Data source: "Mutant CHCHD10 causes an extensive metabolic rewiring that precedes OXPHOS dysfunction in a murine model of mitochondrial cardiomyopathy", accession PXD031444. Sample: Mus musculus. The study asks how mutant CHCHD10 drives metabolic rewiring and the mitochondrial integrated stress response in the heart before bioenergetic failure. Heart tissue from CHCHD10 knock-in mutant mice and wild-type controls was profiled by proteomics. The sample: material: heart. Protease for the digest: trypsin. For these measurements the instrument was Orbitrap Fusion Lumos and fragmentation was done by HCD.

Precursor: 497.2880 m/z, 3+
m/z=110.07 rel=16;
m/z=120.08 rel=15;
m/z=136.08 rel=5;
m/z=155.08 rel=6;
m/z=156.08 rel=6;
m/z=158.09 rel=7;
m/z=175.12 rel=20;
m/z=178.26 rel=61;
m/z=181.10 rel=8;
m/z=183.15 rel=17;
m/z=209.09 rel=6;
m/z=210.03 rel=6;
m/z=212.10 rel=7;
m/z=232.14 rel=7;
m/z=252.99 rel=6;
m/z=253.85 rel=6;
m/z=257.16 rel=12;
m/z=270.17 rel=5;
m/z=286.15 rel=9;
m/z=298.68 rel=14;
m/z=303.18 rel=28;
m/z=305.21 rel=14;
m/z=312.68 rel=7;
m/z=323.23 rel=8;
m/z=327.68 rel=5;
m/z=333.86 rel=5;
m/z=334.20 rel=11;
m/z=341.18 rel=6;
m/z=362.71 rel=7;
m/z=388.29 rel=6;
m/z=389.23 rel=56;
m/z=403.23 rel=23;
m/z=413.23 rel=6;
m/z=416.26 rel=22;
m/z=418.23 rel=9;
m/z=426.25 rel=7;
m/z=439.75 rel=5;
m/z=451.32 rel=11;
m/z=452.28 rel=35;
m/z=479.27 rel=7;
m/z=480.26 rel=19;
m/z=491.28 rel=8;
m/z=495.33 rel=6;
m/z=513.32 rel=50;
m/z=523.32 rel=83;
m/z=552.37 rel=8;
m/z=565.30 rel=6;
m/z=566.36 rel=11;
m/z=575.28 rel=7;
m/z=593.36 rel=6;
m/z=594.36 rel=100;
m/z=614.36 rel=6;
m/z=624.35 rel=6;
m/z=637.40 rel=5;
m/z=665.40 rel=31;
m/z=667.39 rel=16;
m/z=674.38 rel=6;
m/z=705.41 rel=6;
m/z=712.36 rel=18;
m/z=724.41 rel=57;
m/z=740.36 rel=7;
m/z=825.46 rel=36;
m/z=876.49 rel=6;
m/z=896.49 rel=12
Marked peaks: 120.08 imm(F); 155.08 int. AT[Dehydrated]; 158.09 y1-NH3+; 175.12 y1+; 181.10 int. T[Dehydrated]P; 212.10 int. GAT[Dehydrated]; 232.14 y2+; 257.16 y5++; 286.15 y3-NH3+; 298.68 y6++; 303.18 y3+; 305.21 intact tag; 334.20 y7++; 362.71 y8++; 413.23 y9++; 416.26 y4+; 439.75 y10-H2O++; 452.28 b1+; 491.28 parent-H2O+++; 495.33 a2+; 513.32 y5+; 523.32 b2+; 566.36 a3+; 594.36 b3+; 637.40 a4+; 665.40 b4+; 667.39 y7+; 724.41 y8+; 825.46 y9+; 876.49 b7-H2O+; 896.49 y10+
Leading candidate: [TMTpro]-FAAATGAT[Dehydrated]PIAGR - 40%; else [TMTpro]-FAAAT[Dehydrated]GATPIAGR - 5%
Same sequence; the site is what is uncertain.
Neutral mass: 1488.842 Da